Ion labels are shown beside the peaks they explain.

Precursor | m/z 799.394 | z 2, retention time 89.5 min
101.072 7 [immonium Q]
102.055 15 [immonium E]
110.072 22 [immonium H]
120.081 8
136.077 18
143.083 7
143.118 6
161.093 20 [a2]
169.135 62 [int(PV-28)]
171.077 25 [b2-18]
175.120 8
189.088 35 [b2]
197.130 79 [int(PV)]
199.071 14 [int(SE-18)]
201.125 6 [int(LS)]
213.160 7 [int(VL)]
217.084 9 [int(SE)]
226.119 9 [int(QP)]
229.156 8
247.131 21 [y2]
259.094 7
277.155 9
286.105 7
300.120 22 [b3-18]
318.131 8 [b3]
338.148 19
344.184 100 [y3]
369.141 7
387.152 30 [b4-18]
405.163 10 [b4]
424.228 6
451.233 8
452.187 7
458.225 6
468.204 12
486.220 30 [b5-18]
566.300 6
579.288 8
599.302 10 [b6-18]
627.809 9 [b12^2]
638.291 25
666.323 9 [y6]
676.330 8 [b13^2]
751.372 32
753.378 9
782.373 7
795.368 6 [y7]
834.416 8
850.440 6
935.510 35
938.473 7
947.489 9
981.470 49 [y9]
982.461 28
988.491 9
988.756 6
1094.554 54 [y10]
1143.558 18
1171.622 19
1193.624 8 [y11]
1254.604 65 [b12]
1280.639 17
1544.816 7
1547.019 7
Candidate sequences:
1. TSESVLSVEHGQPVE - confident, 99%
Mods: none
Chemical formula: C67H108N18O27
Backbone bonds with an ion: 9 of 14
Protein match: U3 small nucleolar RNA-associated protein 15 homolog (UTP15, Q8TED0)
Position in protein: 196-210
Measured neutral mass: 1596.773 Da
Residues the ladder does not order: T1-S2, S7-V8, H10-Q12, V14-E15

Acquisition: The origin of the sample is Homo sapiens. Sample conditions: method: Q Exactive, LC-MS/MS. Which fragmentation method? HCD.